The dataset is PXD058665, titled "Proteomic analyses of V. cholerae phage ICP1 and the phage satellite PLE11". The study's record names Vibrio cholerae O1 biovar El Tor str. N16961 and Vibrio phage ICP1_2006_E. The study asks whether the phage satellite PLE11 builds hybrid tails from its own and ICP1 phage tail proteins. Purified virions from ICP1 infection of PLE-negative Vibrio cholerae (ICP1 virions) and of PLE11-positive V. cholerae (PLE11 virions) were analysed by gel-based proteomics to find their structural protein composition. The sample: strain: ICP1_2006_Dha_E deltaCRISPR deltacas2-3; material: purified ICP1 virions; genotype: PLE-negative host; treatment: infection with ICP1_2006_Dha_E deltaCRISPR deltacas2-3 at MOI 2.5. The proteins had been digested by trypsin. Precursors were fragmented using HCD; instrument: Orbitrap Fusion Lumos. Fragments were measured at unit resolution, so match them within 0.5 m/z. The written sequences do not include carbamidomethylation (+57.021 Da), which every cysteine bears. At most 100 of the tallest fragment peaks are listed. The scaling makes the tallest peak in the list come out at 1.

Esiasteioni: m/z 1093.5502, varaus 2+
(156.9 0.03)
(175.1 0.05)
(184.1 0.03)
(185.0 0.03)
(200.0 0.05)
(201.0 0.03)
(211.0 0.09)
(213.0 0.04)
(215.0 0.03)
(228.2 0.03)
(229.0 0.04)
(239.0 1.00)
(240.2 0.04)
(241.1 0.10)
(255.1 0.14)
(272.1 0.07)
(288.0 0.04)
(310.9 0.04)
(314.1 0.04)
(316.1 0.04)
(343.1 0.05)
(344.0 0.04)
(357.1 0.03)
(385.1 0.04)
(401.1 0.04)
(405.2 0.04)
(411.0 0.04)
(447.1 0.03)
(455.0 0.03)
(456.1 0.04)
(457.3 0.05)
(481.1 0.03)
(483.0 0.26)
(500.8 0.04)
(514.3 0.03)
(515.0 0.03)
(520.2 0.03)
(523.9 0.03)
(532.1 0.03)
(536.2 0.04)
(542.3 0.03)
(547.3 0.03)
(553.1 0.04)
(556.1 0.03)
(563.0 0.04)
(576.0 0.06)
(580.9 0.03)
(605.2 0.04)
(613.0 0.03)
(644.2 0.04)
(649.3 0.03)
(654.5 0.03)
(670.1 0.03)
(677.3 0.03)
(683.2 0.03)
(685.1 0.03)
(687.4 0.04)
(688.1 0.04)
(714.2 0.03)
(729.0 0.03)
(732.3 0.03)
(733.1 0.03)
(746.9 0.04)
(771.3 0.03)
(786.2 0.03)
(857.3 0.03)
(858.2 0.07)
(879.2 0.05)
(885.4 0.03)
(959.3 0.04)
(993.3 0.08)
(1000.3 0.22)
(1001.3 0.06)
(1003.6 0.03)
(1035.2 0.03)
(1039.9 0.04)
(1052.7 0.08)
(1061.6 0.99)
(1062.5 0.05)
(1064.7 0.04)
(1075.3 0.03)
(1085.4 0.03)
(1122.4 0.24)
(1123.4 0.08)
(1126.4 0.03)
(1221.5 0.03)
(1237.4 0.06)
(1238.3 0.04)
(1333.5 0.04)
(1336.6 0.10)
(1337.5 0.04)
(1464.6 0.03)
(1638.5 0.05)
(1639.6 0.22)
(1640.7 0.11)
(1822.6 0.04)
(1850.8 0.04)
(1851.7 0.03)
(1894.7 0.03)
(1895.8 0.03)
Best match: ARM[+15.9949]GDFGVVDYTSLMALAPR (confident, 99%)
PTMs: oxidation on M3 | Formula: C95H152N26O29S2 | Explained intensity: 24% | Bonds covered: 12 of 19 | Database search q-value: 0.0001 | From protein: Putative major head protein (ORF122, F1D1E5) | Position in protein: 2-21 | Precursor neutral mass: 2185.086 Da | Residues whose order the peaks leave open: A1-R2, M3-D5, F6-V8, L14-A16
Ion assignments:
* 1122.4 = y(10)
* 1639.6 = y(15)
* 255.1 = y(2)-17
* 1640.7 = y(15)+i
* 1336.6 = y(12)
* 211.0 = b(2)-17
* 1123.4 = y(10)+i
* 272.1 = y(2)
* 858.2 = y(8)
* 1237.4 = y(11)
* 343.1 = y(3)
* 175.1 = y(1)
* 200.0 = a(2)
* 1238.3 = y(11)+i
* 456.1 = y(4)
* 1337.5 = y(12)+i
* 959.3 = y(9)
* 733.1 = b(7)-18
* 357.1 = b(3)-18
* 156.9 = y(1)-18
* 228.2 = b(2)
* 547.3 = b(5)
* 771.3 = y(7)